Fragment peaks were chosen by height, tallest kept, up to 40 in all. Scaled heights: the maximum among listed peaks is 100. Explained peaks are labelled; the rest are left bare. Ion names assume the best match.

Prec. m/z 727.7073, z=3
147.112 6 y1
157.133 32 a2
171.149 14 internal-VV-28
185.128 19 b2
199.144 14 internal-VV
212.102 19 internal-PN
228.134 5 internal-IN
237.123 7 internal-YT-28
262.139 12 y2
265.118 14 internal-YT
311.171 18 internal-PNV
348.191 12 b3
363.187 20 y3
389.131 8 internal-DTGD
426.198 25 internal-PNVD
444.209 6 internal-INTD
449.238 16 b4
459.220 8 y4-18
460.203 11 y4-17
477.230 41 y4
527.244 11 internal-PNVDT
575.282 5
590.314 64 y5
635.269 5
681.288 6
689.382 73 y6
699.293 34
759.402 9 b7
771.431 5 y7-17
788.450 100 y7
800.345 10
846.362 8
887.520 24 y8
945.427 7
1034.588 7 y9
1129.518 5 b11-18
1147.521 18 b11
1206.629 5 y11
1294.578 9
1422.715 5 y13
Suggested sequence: AIYTPNVDTGDFVVVINTDK 99%
Mods: none | Molecular formula: C98H153N23O33 | Theoretical neutral mass: 2180.1001 Da | Precursor error: -0.0 ppm | Matched intensity: 88% | Protein match: Large ribosomal subunit protein uL13 (rplM, Q6MQH5) | Location: 42-61

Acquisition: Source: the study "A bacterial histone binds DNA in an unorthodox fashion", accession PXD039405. Recorded for this sample: organism: Bdellovibrio bacteriovorus; material: cells; extract: whole cell extract; method: Q Exactive, HCD, 120 min gradient. Cleaved with trypsin. Which fragmentation method? HCD.